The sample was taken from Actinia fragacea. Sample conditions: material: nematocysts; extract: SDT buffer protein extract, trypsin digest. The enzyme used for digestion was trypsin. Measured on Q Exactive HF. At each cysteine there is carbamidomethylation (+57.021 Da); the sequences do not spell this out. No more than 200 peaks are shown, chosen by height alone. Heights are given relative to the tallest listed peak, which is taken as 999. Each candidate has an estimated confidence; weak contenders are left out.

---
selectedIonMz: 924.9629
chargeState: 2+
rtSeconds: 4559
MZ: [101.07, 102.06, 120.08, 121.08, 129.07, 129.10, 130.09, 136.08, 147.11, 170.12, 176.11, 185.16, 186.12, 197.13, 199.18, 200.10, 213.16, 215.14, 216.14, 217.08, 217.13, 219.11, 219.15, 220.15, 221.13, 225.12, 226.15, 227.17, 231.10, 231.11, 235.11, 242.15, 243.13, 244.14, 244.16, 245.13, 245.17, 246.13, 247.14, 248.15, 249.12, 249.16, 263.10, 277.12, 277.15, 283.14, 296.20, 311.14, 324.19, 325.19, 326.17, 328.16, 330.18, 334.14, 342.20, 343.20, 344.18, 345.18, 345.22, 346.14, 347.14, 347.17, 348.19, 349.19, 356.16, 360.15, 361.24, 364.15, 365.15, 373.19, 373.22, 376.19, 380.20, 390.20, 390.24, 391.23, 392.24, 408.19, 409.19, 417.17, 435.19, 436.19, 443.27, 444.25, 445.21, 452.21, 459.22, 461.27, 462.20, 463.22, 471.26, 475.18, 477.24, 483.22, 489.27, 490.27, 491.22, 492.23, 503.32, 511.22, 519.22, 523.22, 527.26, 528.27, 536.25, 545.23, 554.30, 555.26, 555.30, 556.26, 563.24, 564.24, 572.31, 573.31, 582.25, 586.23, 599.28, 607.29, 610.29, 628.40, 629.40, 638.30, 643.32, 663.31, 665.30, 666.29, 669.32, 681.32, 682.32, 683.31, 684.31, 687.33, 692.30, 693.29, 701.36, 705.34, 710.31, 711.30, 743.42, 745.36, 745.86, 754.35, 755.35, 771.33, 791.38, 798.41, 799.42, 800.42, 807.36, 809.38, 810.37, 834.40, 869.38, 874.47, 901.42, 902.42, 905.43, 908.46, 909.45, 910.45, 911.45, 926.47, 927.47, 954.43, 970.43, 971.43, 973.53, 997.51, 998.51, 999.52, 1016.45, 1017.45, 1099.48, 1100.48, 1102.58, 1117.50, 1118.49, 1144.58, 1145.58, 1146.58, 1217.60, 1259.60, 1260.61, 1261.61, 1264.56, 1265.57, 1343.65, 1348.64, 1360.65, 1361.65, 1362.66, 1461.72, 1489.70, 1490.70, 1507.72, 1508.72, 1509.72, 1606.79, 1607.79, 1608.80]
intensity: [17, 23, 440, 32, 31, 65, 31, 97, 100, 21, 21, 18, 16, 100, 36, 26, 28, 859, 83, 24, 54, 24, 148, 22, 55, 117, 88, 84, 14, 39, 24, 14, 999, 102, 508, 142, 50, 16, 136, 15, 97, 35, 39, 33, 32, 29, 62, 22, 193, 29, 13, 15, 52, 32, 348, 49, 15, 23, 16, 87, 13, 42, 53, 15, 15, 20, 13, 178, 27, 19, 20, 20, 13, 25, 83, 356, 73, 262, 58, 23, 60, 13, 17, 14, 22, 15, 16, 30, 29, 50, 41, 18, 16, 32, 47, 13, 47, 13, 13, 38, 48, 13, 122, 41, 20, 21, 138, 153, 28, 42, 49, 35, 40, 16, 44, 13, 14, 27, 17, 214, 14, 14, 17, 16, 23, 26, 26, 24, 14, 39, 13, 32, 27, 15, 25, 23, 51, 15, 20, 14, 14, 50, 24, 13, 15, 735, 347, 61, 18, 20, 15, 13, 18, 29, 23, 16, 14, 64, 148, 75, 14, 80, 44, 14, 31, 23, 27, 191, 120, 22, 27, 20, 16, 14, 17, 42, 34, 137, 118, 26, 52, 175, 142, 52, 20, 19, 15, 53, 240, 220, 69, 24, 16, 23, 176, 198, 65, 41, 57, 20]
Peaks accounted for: 101.07 -> imm Q, 102.06 -> a1, 120.08 -> imm F, 121.08 -> imm F M+1, 129.10 -> y1-18, 130.09 -> y1-17, 136.08 -> imm Y, 147.11 -> y1, 185.16 -> internal IV-28, 200.10 -> internal AQ, 213.16 -> internal IV, 215.14 -> a2, 216.14 -> a2 M+1, 217.08 -> internal TD, 217.13 -> internal PF-28, 219.11 -> internal FA, 219.15 -> internal VF-28, 220.15 -> internal VF-28 M+1, 221.13 -> internal FT-28, 225.12 -> b2-18, 226.15 -> y2-18, 231.11 -> internal FT-18, 235.11 -> internal DF-28, 243.13 -> b2, 244.14 -> b2 M+1, 244.16 -> y2, 245.13 -> internal PF, 245.17 -> y2 M+1, 246.13 -> internal PF M+1, 247.14 -> internal VF, 248.15 -> internal VF M+1, 249.12 -> internal FT, 263.10 -> internal DF, 283.14 -> internal FY-28, 311.14 -> internal FY, 324.19 -> b3-18, 325.19 -> b3-18 M+1, 330.18 -> internal VFT-18, 334.14 -> internal DFA, 342.20 -> b3, 343.20 -> b3 M+1, 346.14 -> internal FTD-18, 347.14 -> internal FTD-18 M+1, 347.17 -> internal FAQ, 348.19 -> internal VFT, 349.19 -> internal VFT M+1, 364.15 -> internal FTD, 365.15 -> internal FTD M+1, 373.19 -> internal QPF, 373.22 -> y3-18, 391.23 -> y3, 392.24 -> y3 M+1, 408.19 -> internal PFY, 409.19 -> internal PFY M+1, 435.19 -> internal TDFA, 436.19 -> internal TDFA M+1, 461.27 -> a4, 462.20 -> internal DFAQ, 463.22 -> internal VFTD, 471.26 -> b4-18, 489.27 -> b4, 490.27 -> b4 M+1, 511.22 -> internal FTDF, 536.25 -> internal QPFY, 554.30 -> y4, 555.26 -> internal PFYF, 555.30 -> y4 M+1, 556.26 -> internal PFYF M+1, 572.31 -> b5-18, 573.31 -> b5-18 M+1, 687.33 -> b6-18, 701.36 -> y5, 705.34 -> b6, 745.36 -> y12-18^2+, 745.86 -> y12-18^2+ M+1, 798.41 -> y6, 799.42 -> y6 M+1, 800.42 -> y6 M+2, 834.40 -> b7-18, 905.43 -> b8-18, 909.45 -> y7-17, 910.45 -> y7-17 M+1, 911.45 -> y7-17 M+2, 997.51 -> y8, 998.51 -> y8 M+1, 999.52 -> y8 M+2, 1144.58 -> y9, 1145.58 -> y9 M+1, 1146.58 -> y9 M+2, 1259.60 -> y10, 1260.61 -> y10 M+1, 1261.61 -> y10 M+2, 1360.65 -> y11, 1361.65 -> y11 M+1, 1362.66 -> y11 M+2, 1489.70 -> y12-18, 1490.70 -> y12-17, 1507.72 -> y12, 1508.72 -> y12 M+1, 1509.72 -> y12 M+2, 1606.79 -> y13, 1607.79 -> y13 M+1, 1608.80 -> y13 M+2
Interpretation: EIVFTDFAQPFYFPK
ID confidence: secure
Modifications: none | Precursor error: -1.2 ppm | Matched intensity: 79% | Protein match: Uncharacterized protein LOC116307667 (LOC116307667, A0A6P8J2L5) | Location: 138-152 | Precursor neutral mass: 1847.911 Da